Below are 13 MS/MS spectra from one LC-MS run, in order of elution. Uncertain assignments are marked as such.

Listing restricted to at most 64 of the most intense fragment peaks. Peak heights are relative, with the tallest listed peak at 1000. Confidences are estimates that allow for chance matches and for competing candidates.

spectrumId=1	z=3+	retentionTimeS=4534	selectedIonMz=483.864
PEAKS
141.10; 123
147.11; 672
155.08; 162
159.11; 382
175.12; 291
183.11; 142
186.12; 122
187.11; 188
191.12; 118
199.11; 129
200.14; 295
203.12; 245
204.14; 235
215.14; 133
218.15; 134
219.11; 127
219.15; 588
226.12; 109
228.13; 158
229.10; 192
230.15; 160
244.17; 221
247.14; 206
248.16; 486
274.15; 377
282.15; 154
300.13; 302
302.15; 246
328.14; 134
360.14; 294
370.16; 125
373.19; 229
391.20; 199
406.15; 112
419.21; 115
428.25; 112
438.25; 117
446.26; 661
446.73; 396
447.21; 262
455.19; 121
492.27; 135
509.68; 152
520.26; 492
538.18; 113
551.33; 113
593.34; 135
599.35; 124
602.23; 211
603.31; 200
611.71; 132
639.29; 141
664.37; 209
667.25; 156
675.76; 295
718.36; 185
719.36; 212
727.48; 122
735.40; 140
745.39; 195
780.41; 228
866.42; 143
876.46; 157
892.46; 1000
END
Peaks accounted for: [(147.11, "y1 +K"), (204.14, "y2 +G"), (639.29, "y6"), (509.68, "y9^2+ +PE[Cation:Ca]D"), (602.23, "y11^2+ +AN"), (675.76, "y12^2+ +F"), (247.14, "b2 +VF"), (186.12, "y2-18"), (187.11, "y2-17"), (391.20, "y4-17"), (667.25, "y12-17^2+"), (219.15, "a2")]
Best hit: VFANPEDC[Carbamidomethyl]AGFGK plus a calcium ion in place of two protons (+37.947 Da), site not determined, probability 90%
Species: Rattus norvegicus

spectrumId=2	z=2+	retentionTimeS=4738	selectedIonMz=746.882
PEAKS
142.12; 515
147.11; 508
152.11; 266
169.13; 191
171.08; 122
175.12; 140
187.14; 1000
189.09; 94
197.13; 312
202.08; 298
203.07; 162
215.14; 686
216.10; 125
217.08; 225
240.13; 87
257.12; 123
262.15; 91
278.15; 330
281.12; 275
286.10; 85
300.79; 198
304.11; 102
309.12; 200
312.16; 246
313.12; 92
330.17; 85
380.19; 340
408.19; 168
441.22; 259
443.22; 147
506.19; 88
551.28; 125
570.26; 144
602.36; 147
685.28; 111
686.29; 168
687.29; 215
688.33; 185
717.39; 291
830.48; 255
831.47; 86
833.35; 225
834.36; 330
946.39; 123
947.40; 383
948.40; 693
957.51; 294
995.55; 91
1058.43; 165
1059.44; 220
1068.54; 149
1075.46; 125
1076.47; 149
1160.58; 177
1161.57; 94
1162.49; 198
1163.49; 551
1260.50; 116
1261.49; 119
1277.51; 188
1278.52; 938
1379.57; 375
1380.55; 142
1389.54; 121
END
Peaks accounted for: [(147.11, "y1 +K"), (551.28, "y4 +FEQ"), (688.33, "y5 +H"), (957.51, "y8 +GVI"), (309.12, "b4"), (408.19, "b5 +V"), (1068.54, "y9-17"), (281.12, "a4"), (380.19, "a5")]
Best hit: GD[Dehydrated]GPVQGVIHFEQK, probability 35%

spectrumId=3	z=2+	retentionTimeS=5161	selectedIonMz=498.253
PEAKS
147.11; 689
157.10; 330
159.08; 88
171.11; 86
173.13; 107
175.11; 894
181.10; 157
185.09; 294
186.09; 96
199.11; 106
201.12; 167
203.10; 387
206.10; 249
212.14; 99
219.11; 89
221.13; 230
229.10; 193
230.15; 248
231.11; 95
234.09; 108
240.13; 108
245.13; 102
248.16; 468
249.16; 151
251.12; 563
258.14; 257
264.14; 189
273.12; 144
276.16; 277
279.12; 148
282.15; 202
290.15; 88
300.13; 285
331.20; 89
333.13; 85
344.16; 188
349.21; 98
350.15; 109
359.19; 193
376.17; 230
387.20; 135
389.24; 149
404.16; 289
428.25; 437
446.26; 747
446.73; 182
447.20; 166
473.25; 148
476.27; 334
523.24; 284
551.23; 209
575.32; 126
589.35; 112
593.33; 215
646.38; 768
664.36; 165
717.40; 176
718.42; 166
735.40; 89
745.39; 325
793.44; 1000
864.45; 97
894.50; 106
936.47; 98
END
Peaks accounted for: no assignments
Best hit: unassigned

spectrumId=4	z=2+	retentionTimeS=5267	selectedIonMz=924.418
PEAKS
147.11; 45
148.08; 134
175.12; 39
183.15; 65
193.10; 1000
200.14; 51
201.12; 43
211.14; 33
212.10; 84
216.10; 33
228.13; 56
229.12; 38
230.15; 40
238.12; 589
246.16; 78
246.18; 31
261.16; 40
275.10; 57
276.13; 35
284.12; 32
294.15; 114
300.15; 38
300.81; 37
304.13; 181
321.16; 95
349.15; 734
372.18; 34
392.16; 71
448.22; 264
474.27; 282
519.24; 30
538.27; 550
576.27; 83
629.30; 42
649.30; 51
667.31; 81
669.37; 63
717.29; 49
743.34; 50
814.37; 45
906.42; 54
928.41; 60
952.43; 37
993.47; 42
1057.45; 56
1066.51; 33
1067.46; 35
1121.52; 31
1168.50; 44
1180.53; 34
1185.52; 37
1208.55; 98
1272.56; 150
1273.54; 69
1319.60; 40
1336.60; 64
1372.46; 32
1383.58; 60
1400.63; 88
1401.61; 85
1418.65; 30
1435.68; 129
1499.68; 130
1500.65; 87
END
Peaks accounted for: [(147.11, "y1 +K"), (294.15, "y2 +M[Oxidation]"), (538.27, "y4 +PF"), (667.31, "y5 +E"), (814.37, "y6 +F"), (928.41, "y7 +N"), (1057.45, "y8 +E"), (1185.52, "y9 +Q"), (1272.56, "y10 +S"), (1400.63, "y11 +Q"), (1499.68, "y12 +V"), (349.15, "b2 +[Carbamidomethyl]-YQ"), (448.22, "b3 +V"), (576.27, "b4 +Q"), (230.15, "y2-64"), (474.27, "y4-64"), (649.30, "y5-18"), (993.47, "y8-64"), (1168.50, "y9-17"), (1208.55, "y10-64"), (1383.58, "y11-17"), (1435.68, "y12-64"), (193.10, "a1"), (321.16, "a2"), (200.14, "QV-28 internal"), (216.10, "QS internal"), (228.13, "QV internal"), (392.16, "PFM[Oxidation] internal")]
Best hit: [Carbamidomethyl]-YQVQSQENFEPFM[Oxidation]K, probability 75%

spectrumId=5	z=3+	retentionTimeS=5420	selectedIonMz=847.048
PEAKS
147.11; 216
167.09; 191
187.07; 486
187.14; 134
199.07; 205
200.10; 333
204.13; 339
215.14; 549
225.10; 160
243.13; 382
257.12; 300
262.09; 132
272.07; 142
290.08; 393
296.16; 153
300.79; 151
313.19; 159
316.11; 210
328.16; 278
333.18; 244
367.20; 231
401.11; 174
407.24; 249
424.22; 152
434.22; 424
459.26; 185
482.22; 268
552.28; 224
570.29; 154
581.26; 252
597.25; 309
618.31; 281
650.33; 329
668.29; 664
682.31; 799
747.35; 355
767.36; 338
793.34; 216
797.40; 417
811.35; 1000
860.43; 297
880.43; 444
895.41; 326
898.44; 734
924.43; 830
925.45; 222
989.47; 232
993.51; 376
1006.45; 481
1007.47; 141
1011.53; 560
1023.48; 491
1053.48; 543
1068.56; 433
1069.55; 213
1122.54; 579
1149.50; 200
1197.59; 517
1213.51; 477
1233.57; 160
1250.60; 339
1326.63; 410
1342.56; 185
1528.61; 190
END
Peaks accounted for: [(147.11, "y1 +K"), (333.18, "y3 +GE"), (167.09, "y3^2+"), (434.22, "y4 +T"), (581.26, "y5 +M[Oxidation]"), (682.31, "y6 +T"), (811.35, "y7 +E"), (924.43, "y8 +L"), (1053.48, "y9 +E"), (1213.51, "y10 +C[Carbamidomethyl]"), (1342.56, "y11 +E"), (1528.61, "y13 +GE"), (407.24, "b3 +VIH[Carbamidomethyl]"), (650.33, "b5 +NE"), (797.40, "b6 +F"), (898.44, "b7 +T"), (1011.53, "b8 +L"), (1068.56, "b9 +G"), (1197.59, "b10 +E"), (1326.63, "b11 +E"), (618.31, "y6-64"), (747.35, "y7-64"), (793.34, "y7-18"), (860.43, "y8-64"), (1149.50, "y10-64"), (880.43, "b7-18"), (993.51, "b8-18"), (187.07, "GE internal"), (187.14, "TL-28 internal"), (215.14, "TL internal"), (243.13, "EL internal"), (262.09, "EC[Carbamidomethyl]-28 internal"), (272.07, "EC[Carbamidomethyl]-18 internal"), (290.08, "EC[Carbamidomethyl] internal"), (316.11, "GEE internal")]
Best hit: VIH[Carbamidomethyl]NEFTLGEEC[Carbamidomethyl]ELETM[Oxidation]TGEK, probability 70%

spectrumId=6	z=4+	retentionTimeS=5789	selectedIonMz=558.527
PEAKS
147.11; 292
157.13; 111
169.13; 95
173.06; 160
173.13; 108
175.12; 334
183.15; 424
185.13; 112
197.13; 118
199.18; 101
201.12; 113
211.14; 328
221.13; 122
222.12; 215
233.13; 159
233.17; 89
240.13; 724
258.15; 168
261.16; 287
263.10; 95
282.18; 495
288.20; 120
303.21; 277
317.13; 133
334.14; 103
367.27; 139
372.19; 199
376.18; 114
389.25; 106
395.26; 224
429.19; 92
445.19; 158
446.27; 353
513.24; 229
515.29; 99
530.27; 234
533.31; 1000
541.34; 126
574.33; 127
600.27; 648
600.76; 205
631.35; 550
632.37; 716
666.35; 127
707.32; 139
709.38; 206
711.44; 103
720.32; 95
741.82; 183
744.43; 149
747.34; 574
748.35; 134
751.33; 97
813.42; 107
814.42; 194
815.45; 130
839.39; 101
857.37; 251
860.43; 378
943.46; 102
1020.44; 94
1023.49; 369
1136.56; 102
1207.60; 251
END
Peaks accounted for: [(175.12, "y1 +R"), (288.20, "y2 +L"), (389.25, "y3 +T"), (446.27, "y4 +G"), (533.31, "y5 +S"), (632.37, "y6 +V"), (839.39, "b6"), (600.27, "b10^2+"), (707.32, "b12^2+ +VD"), (515.29, "y5-18"), (258.15, "y5-18^2+"), (741.82, "b13-18^2+")]
Best hit: NFH[Carbamidomethyl]FVHSSADVDSVVSGTLR, probability 15% / NFHFVH[Carbamidomethyl]SSADVDSVVSGTLR, probability 15% / [Carbamidomethyl]-NFHFVHSSADVDSVVSGTLR, probability 5%
The site of the modification is ambiguous.

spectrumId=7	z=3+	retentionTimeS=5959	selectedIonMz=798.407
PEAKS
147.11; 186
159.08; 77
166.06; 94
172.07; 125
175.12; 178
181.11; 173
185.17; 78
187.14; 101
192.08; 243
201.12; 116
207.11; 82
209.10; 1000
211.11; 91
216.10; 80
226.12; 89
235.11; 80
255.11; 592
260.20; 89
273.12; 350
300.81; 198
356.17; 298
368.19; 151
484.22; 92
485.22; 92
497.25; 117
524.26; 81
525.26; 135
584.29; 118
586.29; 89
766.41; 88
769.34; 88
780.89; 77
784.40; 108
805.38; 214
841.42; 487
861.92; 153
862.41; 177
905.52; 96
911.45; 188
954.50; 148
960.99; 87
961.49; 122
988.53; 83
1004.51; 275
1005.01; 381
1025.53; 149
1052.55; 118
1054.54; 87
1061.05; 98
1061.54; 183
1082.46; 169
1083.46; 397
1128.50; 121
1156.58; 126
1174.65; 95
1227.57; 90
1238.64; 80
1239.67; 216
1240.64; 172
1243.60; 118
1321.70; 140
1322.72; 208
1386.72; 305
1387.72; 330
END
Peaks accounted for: [(175.12, "y1 +R"), (497.25, "y4 +GH[Carbamidomethyl]A"), (584.29, "y5 +S"), (784.40, "y7 +SI"), (841.42, "y8 +G"), (954.50, "y9 +I"), (1025.53, "y10 +A"), (1156.58, "y11 +M"), (1243.60, "y12 +S"), (805.38, "y16^2+"), (861.92, "y17^2+ +L"), (911.45, "y18^2+ +V"), (960.99, "y19^2+ +V"), (1004.51, "y20^2+ +S"), (1061.05, "y21^2+ +I"), (172.07, "b2 +NG"), (273.12, "b3 +T"), (1052.55, "y21-17^2+"), (255.11, "b3-18"), (368.19, "b4-18"), (961.49, "y19^2+ 13C"), (1005.01, "y20^2+ 13C")]
Best hit: NGTISVVLGGDHSMAIGSISGH[Carbamidomethyl]AR, probability 70%

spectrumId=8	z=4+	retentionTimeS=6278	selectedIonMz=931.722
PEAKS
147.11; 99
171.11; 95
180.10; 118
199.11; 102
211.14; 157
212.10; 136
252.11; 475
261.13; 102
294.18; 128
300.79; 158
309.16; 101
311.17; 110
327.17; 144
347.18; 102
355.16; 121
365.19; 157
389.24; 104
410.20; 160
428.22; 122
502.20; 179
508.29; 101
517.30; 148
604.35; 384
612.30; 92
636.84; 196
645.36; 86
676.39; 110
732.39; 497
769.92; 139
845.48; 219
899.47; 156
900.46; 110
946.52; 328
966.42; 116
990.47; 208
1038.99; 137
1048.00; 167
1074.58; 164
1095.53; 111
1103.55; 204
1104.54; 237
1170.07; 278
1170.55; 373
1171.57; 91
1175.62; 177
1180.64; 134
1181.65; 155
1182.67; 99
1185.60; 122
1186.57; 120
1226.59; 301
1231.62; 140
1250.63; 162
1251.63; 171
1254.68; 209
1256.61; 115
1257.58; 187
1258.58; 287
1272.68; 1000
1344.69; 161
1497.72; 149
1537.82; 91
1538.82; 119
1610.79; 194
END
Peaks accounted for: no assignments
Best hit: no reliable match

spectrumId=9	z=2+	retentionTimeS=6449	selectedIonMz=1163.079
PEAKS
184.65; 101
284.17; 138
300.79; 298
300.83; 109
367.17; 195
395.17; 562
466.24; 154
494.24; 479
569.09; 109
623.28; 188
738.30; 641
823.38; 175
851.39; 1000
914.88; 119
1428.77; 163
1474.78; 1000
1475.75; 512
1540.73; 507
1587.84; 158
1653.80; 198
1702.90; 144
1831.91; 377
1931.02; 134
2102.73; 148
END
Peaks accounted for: [(284.17, "y2 +HK"), (1474.78, "y14"), (1587.84, "y15 +L"), (1702.90, "y16 +D"), (1831.91, "y17 +E"), (1931.02, "y18 +V"), (395.17, "b4"), (494.24, "b5 +V"), (623.28, "b6 +E"), (738.30, "b7 +D"), (851.39, "b8 +L"), (367.17, "a4"), (466.24, "a5")]
Best hit: AADHVEDLPGALSTLS[Formyl]DLHAHK, probability 15% / AADHVEDLPGALS[Formyl]TLSDLHAHK, probability 15% / AADHVEDLPGALST[Formyl]LSDLHAHK, probability 10%
The site of the modification is ambiguous.

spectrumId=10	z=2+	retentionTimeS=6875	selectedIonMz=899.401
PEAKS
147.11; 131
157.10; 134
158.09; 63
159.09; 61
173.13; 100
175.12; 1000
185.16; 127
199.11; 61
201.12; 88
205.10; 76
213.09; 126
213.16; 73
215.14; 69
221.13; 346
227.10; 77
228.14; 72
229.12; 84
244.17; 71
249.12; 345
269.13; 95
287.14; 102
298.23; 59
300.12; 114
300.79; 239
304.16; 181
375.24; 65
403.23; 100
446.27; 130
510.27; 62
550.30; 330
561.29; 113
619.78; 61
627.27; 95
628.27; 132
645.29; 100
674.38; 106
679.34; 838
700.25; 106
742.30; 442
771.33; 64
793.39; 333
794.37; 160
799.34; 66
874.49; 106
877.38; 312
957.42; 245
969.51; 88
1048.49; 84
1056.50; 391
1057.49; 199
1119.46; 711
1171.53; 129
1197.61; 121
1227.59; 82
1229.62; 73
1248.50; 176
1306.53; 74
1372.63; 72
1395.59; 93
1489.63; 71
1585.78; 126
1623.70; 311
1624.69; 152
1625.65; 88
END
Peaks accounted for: [(175.12, "y1 +R"), (304.16, "y2 +E"), (403.23, "y3 +V"), (550.30, "y4 +F"), (679.34, "y5 +E"), (794.37, "y6 +D"), (957.42, "y7 +Y"), (1056.50, "y8 +V"), (1171.53, "y9 +D"), (249.12, "b2 +TF"), (627.27, "b5 +VQE[Cation:Na]"), (742.30, "b6 +D"), (1119.46, "b9 +VYD"), (1248.50, "b10 +E"), (1395.59, "b11 +F"), (1623.70, "b13 +VE"), (158.09, "y1-17"), (287.14, "y2-17"), (221.13, "a2"), (201.12, "VE-28 internal"), (228.14, "VQ internal"), (229.12, "VE internal")]
Best hit: TFVQEDVYDEFVER plus a sodium ion in place of a proton (+21.982 Da), site not determined, probability 90%
Species: Rattus norvegicus

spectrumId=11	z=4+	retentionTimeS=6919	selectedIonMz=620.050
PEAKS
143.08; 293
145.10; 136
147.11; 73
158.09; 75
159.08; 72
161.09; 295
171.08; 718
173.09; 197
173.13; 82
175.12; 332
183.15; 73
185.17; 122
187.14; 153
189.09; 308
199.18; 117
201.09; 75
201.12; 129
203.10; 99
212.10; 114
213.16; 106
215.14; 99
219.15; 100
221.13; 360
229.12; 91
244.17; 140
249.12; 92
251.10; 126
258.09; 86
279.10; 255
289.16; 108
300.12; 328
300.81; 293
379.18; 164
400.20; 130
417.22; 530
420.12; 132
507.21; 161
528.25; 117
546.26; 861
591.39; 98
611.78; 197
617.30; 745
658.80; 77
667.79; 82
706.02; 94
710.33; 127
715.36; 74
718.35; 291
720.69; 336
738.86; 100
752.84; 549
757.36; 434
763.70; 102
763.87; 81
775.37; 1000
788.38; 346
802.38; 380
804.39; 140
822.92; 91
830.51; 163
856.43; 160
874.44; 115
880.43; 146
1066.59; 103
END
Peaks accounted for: [(175.12, "y1 +R"), (289.16, "y2 +N"), (417.22, "y3 +Q"), (546.26, "y4 +E"), (617.30, "y5 +A"), (718.35, "y6 +T"), (775.37, "y7 +G"), (874.44, "y8 +V"), (763.70, "y21^3+"), (189.09, "b2 +ST"), (667.79, "b12^2+"), (752.84, "b14^2+ +IG"), (802.38, "b15^2+ +V"), (880.43, "b17^2+ +VG"), (158.09, "y1-17"), (400.20, "y3-17"), (528.25, "y4-18"), (757.36, "y7-18"), (379.18, "y7-18^2+"), (856.43, "y8-18"), (171.08, "b2-18"), (161.09, "a2"), (145.10, "TA-28 internal"), (159.08, "GT internal"), (173.09, "TA internal"), (173.13, "IS-28 internal"), (201.09, "AE internal"), (201.12, "IS internal"), (258.09, "PC[Carbamidomethyl] internal")]
Best hit: STEPC[Carbamidomethyl]AHLLISSIGVVGTAEQNR with a calcium ion in place of two protons (+37.947 Da); the site is not settled, probability 90%
Species: Rattus norvegicus

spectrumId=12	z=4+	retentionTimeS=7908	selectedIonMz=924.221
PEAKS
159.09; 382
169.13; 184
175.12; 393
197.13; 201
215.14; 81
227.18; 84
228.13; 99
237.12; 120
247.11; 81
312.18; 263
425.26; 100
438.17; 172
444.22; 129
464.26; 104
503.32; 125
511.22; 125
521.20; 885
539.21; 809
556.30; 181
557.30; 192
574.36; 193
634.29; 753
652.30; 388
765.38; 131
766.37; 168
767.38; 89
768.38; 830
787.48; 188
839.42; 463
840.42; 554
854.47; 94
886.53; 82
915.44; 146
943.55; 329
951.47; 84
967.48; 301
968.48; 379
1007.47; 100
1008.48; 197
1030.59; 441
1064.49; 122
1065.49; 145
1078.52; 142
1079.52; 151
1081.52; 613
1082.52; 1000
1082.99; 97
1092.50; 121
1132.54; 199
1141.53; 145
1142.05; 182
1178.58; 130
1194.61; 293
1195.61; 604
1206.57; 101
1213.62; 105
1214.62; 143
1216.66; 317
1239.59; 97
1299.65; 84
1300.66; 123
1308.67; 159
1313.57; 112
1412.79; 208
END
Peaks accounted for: [(503.32, "y5"), (574.36, "y6 +A"), (886.53, "y9 +VNV"), (943.55, "y10 +G"), (1030.59, "y11 +S"), (1216.66, "y12 +W"), (1412.79, "y14 +PV"), (464.26, "b4"), (1141.53, "b21^2+"), (1239.59, "b23^2+ +PV"), (215.14, "y4-17^2+"), (1082.52, "y22-17^2+"), (1082.99, "b20-18^2+"), (1132.54, "b21-18^2+"), (228.13, "VAG internal"), (159.09, "immonium W")]
Best hit: LGVH[Carbamidomethyl]PLSC[Carbamidomethyl]HGWVLGEHGDSSVPVWSGVNVAGVSLK, probability 20% / [Carbamidomethyl]-LGVHPLSC[Carbamidomethyl]HGWVLGEHGDSSVPVWSGVNVAGVSLK, probability 10%
The site of the modification is ambiguous.

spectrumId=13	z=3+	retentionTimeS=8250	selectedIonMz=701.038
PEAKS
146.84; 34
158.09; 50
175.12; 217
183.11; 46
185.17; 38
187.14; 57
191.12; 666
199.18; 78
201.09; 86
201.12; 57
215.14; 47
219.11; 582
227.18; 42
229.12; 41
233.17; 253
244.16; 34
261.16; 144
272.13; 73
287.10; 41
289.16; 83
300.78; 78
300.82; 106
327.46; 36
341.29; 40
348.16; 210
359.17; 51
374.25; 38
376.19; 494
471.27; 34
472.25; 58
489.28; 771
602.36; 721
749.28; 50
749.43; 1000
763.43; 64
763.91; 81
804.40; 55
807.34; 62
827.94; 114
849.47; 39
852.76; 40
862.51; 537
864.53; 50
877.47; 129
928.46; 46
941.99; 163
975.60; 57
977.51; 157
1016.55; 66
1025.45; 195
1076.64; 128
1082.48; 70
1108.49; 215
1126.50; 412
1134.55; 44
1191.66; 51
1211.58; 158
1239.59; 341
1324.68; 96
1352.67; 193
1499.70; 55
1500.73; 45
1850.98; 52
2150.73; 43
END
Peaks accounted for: [(175.12, "y1 +R"), (289.16, "y2 +N"), (376.19, "y3 +S"), (489.28, "y4 +L"), (602.36, "y5 +L"), (749.43, "y6 +F"), (862.51, "y7 +L"), (975.60, "y8 +I"), (1076.64, "y9 +T"), (763.43, "y13^2+"), (827.94, "y14^2+ +E"), (941.99, "y16^2+ +EV"), (977.51, "y17^2+ +A"), (219.11, "b2 +FA"), (348.16, "b3 +E"), (1025.45, "b9"), (1126.50, "b10 +T"), (1239.59, "b11 +I"), (1352.67, "b12 +L"), (158.09, "y1-17"), (272.13, "y2-17"), (359.17, "y3-17"), (471.27, "y4-18"), (472.25, "y4-17"), (1108.49, "b10-18"), (191.12, "a2"), (1324.68, "a12"), (183.11, "LS-18 internal"), (187.14, "TI-28 internal"), (199.18, "IL-28 internal"), (201.09, "AE internal"), (201.12, "LS internal"), (215.14, "TI internal"), (227.18, "IL internal"), (229.12, "EV internal"), (233.17, "LF-28 internal"), (261.16, "LF internal"), (374.25, "ILF internal")]
Best hit: FAEVENVVDTILFLLSNR plus a sodium ion in place of a proton (+21.982 Da), site not determined, probability 90%
Species: Rattus norvegicus

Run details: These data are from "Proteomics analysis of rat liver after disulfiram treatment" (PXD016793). The material is from Rattus norvegicus. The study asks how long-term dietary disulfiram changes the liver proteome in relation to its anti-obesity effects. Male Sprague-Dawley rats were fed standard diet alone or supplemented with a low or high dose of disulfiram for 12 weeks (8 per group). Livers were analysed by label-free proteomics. Sample conditions: strain: Sprague-Dawley; material: liver; treatment: disulfiram; dose: 100 mg/kg body weight; medium: standard diet; time: 12 weeks. Digestion: trypsin. Run on Q Exactive, fragmented with HCD.